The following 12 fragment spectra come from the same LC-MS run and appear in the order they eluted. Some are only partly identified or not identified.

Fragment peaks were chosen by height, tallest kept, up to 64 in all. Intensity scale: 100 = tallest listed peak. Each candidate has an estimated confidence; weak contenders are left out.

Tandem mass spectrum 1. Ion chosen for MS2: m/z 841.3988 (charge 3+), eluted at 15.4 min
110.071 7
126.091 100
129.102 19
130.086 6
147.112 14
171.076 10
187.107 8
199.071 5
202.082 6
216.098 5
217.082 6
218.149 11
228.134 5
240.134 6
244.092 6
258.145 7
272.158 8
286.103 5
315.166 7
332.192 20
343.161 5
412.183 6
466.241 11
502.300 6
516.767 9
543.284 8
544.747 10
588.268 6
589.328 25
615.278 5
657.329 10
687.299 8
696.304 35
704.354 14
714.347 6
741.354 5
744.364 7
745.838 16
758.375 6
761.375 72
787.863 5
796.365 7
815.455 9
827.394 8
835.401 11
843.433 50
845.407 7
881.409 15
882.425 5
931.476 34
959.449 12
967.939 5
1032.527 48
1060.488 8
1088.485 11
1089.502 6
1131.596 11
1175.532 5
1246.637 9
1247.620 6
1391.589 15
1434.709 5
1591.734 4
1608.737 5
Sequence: unassigned
Neutral mass: 2521.175 Da

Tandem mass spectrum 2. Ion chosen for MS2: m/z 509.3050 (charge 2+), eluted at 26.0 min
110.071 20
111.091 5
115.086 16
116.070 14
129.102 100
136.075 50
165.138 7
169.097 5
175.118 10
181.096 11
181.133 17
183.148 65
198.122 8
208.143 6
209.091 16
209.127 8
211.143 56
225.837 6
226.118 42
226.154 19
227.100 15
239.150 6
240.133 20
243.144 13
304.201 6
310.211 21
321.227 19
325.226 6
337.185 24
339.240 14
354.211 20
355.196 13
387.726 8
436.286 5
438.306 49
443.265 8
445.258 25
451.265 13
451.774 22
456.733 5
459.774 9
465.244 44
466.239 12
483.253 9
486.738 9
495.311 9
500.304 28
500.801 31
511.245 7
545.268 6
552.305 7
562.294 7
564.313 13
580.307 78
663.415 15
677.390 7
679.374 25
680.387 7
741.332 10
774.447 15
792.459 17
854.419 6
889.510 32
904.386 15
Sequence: KPIPLE[Dehydrated]NPK
ID confidence: possible, 60%
Alternatives: KPIPLNE[Dehydrated]PK - unlikely, 25%
Neutral mass: 1016.595 Da
Assigned peaks (first sequence): 129.102: y1-H2O, 226.118: y4-H2O^2, 889.510: y8, 500.801: p-H2O^2 M+1, 500.304: p-H2O^2, 679.374: y6, 445.258: y8^2, 226.154: b2, 321.227: b3-H2O, 792.459: y7, 774.447: b7, 339.240: b3, 564.313: y5-H2O, 209.127: b2-NH3, 387.726: b7^2, 208.143: b2-H2O, 436.286: b4

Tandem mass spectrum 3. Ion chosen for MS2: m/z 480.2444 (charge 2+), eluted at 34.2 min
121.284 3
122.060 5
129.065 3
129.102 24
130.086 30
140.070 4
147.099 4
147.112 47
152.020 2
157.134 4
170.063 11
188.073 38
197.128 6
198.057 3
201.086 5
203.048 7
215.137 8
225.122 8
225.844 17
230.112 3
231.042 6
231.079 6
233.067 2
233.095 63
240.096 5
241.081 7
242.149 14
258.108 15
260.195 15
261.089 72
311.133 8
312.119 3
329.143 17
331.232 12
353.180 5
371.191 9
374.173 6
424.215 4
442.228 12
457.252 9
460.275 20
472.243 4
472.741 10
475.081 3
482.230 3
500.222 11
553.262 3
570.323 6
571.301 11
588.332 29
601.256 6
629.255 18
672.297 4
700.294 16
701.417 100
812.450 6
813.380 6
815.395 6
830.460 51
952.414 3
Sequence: M[Oxidation]E[Dehydrated]IQEAIK
ID confidence: probable, 90%
Monoisotopic mass: 958.4794 Da
Intensity explained: 48%
Cleavages seen: 7 of 7
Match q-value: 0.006
Neutral mass: 958.474 Da
Stretches of unproven order: none
Assigned peaks: 701.417: y6, 147.112: y1, 130.086: y1-NH3, 588.332: y5, 129.102: y1-H2O, 460.275: y4, 629.255: b5, 329.143: int QEA, 700.294: b6, 260.195: y2, 331.232: y3, 442.228: int IQEA, 571.301: y5-NH3, 371.191: int IQE, 311.133: int QEA-H2O, 570.323: y5-H2O, 231.079: a2, 812.450: y7, 813.380: b7, 353.180: int E[Dehydrated]IQ, 672.297: a6

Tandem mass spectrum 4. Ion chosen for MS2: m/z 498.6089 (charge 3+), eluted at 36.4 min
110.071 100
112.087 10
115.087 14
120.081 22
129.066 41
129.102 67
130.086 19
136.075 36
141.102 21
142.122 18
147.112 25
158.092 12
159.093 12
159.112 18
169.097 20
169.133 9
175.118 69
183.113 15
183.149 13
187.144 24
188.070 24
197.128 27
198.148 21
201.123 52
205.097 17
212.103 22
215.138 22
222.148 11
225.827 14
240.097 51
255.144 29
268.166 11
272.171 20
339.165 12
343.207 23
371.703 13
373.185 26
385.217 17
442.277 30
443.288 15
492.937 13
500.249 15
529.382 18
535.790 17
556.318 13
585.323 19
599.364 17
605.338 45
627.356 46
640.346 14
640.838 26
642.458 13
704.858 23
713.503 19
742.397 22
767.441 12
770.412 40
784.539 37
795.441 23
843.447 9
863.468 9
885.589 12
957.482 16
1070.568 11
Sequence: LT[Dehydrated]QVLNTHYVAPR
ID confidence: possible, 40%
Neutral mass: 1492.805 Da
Assigned peaks: 110.071: imm. H, 175.118: y1, 605.338: y5, 136.075: imm. Y, 442.277: y4, 255.144: y2-NH3, 197.128: b2, 640.838: y11-NH3^2, 343.207: y3, 742.397: y6, 272.171: y2, 585.323: y10^2, 535.790: y9^2, 957.482: y8, 640.346: y11-H2O^2, 371.703: y6^2, 492.937: p-NH3^3, 158.092: y1-NH3, 1070.568: y9, 268.166: int VAP, 112.087: imm. R-NH3, 169.133: a2, 843.447: y7

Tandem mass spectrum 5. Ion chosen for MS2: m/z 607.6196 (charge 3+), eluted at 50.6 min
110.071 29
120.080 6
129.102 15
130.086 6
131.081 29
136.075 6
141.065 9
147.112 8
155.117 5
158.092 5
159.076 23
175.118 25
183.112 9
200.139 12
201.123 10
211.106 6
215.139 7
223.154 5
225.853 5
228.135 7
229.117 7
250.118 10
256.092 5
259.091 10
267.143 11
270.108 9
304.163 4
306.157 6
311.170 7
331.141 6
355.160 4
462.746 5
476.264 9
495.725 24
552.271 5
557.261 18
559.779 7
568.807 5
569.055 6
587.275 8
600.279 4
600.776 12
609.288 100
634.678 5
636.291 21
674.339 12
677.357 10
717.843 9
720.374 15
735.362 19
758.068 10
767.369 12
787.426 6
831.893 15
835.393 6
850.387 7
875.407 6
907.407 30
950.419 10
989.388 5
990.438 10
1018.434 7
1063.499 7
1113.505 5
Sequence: ASEVEEILDGND[Dehydrated]EKYK
ID confidence: possible, 55%
Alternatives: ASEVEEILDGNDE[Dehydrated]KYK - unlikely, 25%; ASEVEEILD[Dehydrated]GNDEKYK - unlikely, 5%
Neutral mass: 1819.837 Da
Assigned peaks (first sequence): 131.081: a2, 159.076: b2, 129.102: y1-H2O, 831.893: y14^2, 767.369: y13^2, 950.419: y8, 717.843: y12^2, 270.108: b3-H2O, 141.065: b2-H2O, 147.112: y1, 1063.499: y9, 136.075: imm. Y, 835.393: y7, 130.086: y1-NH3, 875.407: y15^2, 355.160: int D[Dehydrated]EK

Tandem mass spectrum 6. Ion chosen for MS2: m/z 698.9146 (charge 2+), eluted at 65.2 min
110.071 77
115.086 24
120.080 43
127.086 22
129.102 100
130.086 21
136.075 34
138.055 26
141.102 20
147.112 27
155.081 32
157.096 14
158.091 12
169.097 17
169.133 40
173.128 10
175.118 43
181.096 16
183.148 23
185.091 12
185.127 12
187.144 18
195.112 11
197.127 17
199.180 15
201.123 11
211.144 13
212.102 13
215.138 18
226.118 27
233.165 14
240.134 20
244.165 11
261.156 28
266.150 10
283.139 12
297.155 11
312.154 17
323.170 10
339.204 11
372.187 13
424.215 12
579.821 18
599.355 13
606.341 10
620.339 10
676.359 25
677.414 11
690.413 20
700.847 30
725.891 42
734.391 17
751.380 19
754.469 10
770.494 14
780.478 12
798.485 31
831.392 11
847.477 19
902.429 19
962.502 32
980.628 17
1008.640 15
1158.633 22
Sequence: [Carbamyl]-RILLTGTPLQNK
ID confidence: unlikely, 20%
Alternatives: [Carbamyl]-RLLLTGTPLQNK - unlikely, 20%
Neutral mass: 1395.815 Da
Assigned peaks (first sequence): 129.102: y1-H2O, 798.485: b7, 261.156: y2, 147.112: y1, 130.086: y1-NH3, 690.413: p-NH3^2, 980.628: a9, 1008.640: b9, 770.494: a7, 599.355: y5, 372.187: y3-NH3, 780.478: b7-H2O

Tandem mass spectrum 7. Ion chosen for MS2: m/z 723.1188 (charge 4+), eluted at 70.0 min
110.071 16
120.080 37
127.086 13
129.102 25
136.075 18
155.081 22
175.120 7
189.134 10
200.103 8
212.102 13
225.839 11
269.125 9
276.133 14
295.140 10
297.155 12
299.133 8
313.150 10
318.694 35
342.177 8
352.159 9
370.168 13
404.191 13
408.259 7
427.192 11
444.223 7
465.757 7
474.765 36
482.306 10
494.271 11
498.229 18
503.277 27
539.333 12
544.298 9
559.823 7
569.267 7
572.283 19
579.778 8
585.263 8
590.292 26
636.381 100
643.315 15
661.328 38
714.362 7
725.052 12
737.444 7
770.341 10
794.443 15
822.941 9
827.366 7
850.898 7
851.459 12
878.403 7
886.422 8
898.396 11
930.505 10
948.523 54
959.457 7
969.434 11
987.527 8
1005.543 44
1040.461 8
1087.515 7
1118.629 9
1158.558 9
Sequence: AGFQSVAPSGGAGASGGAGAAAALGPGGTPGPPVR[Methyl]
ID confidence: probable, 85%
Monoisotopic mass: 2888.4529 Da
Intensity explained: 70%
Cleavages seen: 16 of 34
Neutral mass: 2888.446 Da
Stretches of unproven order: A1-F3, S5-V6, P8-G11, A12-G13, G16-A23, P26-G27, G28-T29, P32-V34
Assigned peaks: 636.381: y6, 948.523: y10, 1005.543: y11, 661.328: b7, 120.080: imm. F, 474.765: y10^2, 318.694: y6^2, 503.277: y11^2, 590.292: b6, 155.081: int GP, 572.283: b6-H2O, 643.315: b7-H2O, 794.443: y8, 276.133: b3, 370.168: int PSGGA, 127.086: int GP-CO, 212.102: int GPG, 404.191: b4, 539.333: y5, 494.271: y11-H2O^2, 427.192: int PSGGAG, 189.134: y1, 313.150: int APSG, 482.306: y4, 1118.629: y12, 822.941: y20^2, 269.125: int GPGG, 1158.558: b14, 200.103: int AGA, 987.527: y11-H2O, 299.133: int PSGG, 1087.515: b13, 465.757: y10-H2O^2, 959.457: b11, 559.823: y12^2

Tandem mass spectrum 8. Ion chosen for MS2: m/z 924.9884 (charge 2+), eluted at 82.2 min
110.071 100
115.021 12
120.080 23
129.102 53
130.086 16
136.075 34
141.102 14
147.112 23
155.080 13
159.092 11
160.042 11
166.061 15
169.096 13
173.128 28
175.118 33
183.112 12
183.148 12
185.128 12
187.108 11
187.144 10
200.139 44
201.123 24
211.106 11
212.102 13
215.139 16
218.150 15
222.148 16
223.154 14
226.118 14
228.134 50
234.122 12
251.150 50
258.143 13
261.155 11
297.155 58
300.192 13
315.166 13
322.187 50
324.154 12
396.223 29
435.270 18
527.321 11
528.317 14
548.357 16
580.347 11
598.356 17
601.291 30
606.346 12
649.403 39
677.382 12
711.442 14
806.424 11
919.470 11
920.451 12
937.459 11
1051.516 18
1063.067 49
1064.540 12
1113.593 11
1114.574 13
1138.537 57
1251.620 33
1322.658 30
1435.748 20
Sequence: NLSVLAISNMEASSTLAK
ID confidence: confident, 99%
Monoisotopic mass: 1847.9663 Da
Intensity explained: 43%
Cleavages seen: 13 of 17
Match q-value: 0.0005
Neutral mass: 1847.962 Da
Stretches of unproven order: N1-L2, S13-L16
Assigned peaks: 297.155: b3-H2O, 1138.537: y11, 129.102: y1-H2O, 228.134: b2, 200.139: a2, 1251.620: y12, 1322.658: y13, 396.223: b4-H2O, 201.123: y2-NH3, 147.112: y1, 1435.748: y14, 1051.516: y10, 598.356: b6, 130.086: y1-NH3, 218.150: y2, 711.442: b7, 300.192: int LSV, 315.166: b3, 677.382: y7, 606.346: y6, 580.347: b6-H2O, 806.424: y8, 211.106: b2-NH3, 937.459: y9, 527.321: b5

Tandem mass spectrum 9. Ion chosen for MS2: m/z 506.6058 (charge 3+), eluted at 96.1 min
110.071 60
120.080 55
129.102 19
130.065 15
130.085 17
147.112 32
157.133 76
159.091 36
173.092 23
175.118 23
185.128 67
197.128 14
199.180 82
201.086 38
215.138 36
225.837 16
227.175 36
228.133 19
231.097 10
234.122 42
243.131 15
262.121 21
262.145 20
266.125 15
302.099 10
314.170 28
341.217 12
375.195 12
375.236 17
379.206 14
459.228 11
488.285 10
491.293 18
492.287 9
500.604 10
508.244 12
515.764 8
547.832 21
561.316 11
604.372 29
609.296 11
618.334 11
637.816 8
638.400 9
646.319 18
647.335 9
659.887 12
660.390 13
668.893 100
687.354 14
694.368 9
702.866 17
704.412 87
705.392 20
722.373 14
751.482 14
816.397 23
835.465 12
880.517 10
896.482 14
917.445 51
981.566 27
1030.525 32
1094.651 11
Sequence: ILNFLTES[Dehydrated]GWISR
ID confidence: probable, 85%
Monoisotopic mass: 1516.8038 Da
Intensity explained: 31%
Cleavages seen: 11 of 12
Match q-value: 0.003
Neutral mass: 1516.796 Da
Stretches of unproven order: I11-S12
Assigned peaks: 199.180: a2, 120.080: imm. F, 917.445: y8, 227.175: b2, 159.091: imm. W, 1030.525: y9, 175.118: y1, 816.397: y7, 646.319: y11^2, 702.866: y12^2, 375.236: y3, 687.354: y6, 341.217: b3, 561.316: y4, 459.228: y8^2, 618.334: y5, 488.285: b4, 500.604: p-H2O^3, 515.764: y9^2, 637.816: y11-NH3^2

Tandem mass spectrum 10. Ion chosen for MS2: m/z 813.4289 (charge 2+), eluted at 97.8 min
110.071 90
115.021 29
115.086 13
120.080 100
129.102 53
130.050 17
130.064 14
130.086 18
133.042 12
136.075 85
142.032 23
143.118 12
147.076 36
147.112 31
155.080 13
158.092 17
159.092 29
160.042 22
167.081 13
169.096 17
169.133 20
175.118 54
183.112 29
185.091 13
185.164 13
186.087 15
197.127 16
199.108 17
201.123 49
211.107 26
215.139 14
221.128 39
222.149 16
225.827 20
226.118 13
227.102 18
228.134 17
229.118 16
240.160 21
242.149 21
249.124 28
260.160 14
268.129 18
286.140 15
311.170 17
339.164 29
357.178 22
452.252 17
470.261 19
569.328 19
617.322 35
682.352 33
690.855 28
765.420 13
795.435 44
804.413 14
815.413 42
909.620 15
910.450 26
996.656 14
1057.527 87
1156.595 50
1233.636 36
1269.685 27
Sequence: EVGALVFDIGSYTVR
ID confidence: confident, 99%
Monoisotopic mass: 1624.8461 Da
Intensity explained: 47%
Cleavages seen: 9 of 14
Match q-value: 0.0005
Neutral mass: 1624.843 Da
Stretches of unproven order: E1-V2, G10-V14
Assigned peaks: 120.080: imm. F, 1057.527: y9, 136.075: imm. Y, 175.118: y1, 1156.595: y10, 201.123: a2, 795.435: y7, 682.352: y6, 339.164: b4-H2O, 690.855: y13-NH3^2, 1269.685: y11, 910.450: y8, 211.107: b2-H2O, 357.178: b4, 242.149: int GAL, 470.261: b5, 569.328: b6, 268.129: b3-H2O, 158.092: y1-NH3, 452.252: b5-H2O, 228.134: int VGA, 229.118: b2, 286.140: b3, 804.413: p-H2O^2

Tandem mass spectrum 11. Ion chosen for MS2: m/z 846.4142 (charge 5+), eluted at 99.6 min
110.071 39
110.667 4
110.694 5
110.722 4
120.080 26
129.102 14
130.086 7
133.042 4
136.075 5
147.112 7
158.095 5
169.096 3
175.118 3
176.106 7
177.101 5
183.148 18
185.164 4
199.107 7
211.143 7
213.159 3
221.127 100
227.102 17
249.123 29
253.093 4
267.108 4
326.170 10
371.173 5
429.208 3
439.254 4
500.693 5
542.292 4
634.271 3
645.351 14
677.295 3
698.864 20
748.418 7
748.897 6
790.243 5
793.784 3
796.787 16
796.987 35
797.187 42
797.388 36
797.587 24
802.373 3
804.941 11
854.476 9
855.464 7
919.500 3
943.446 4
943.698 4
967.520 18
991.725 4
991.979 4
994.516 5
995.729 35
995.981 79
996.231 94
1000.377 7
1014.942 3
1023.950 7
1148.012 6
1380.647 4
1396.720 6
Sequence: TFPLC[Carbamidomethyl]FDDHDPAVIHENASQPEVLVPIRLDMEID[Dehydrated]GQK
ID confidence: unlikely, 35%
Neutral mass: 4227.035 Da
Assigned peaks: 221.127: a2, 797.187: y35^5 M+2, 110.071: imm. H, 797.388: y35^5 M+3, 796.987: y35^5 M+1, 249.123: b2, 120.080: imm. F, 698.864: y12^2, 967.520: y17^2, 796.787: y35^5, 645.351: y17^3, 129.102: y1-H2O, 804.941: y14^2, 326.170: int PEV, 854.476: y15^2, 147.112: y1, 130.086: y1-NH3, 1148.012: b20^2, 1396.720: y12, 371.173: int PLC[Carbamidomethyl], 133.042: imm. C(cam), 542.292: y5, 439.254: int PEVL, 802.373: y7, 429.208: y4

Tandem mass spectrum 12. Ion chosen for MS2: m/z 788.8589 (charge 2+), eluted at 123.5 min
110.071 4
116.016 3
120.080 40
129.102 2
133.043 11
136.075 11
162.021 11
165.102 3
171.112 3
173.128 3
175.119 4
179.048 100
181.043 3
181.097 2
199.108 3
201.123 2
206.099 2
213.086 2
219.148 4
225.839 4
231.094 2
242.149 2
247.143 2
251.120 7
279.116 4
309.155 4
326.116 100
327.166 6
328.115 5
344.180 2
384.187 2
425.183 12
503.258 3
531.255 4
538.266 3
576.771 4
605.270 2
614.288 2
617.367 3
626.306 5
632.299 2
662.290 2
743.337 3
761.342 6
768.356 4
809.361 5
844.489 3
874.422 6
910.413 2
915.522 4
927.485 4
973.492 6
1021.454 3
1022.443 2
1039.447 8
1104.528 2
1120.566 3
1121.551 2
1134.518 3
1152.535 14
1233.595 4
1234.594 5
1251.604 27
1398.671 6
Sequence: MFPTQGFTEIVFC[Carbamidomethyl]
ID confidence: confident, 99%
Monoisotopic mass: 1575.7102 Da
Intensity explained: 76%
Cleavages seen: 9 of 12
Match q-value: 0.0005
Neutral mass: 1575.703 Da
Stretches of unproven order: M1-F2, P3-Q5
Assigned peaks: 179.048: y1, 326.116: y2, 120.080: imm. F, 1251.604: b11, 1152.535: b10, 425.183: y3, 133.043: imm. C(cam), 1039.447: b9, 251.120: a2, 1398.671: b12, 327.166: int PTQ, 809.361: b7, 1234.594: b11-H2O M+1, 1233.595: b11-H2O, 279.116: b2, 309.155: int PTQ-H2O, 531.255: int PTQGF, 219.148: int VF-CO, 768.356: y6, 1134.518: b10-H2O, 171.112: int PT-CO, 538.266: y4, 199.108: int PT, 344.180: int TEI, 605.270: b5, 662.290: b6, 384.187: int PTQG, 247.143: int VF, 632.299: int PTQGFT, 910.413: b8, 181.097: int PT-H2O

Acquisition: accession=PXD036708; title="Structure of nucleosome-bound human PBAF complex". The sample was sourced from Homo sapiens. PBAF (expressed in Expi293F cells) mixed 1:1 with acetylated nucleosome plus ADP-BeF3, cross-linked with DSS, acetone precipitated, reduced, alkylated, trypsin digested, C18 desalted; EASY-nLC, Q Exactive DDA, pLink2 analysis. Sample details: strain: Expi293F; material: purified recombinant PBAF complex bound to acetylated nucleosome; treatment: DSS cross-linking with ADP-BeF3. Digestion was done with trypsin. Acquisition: HCD on Q Exactive.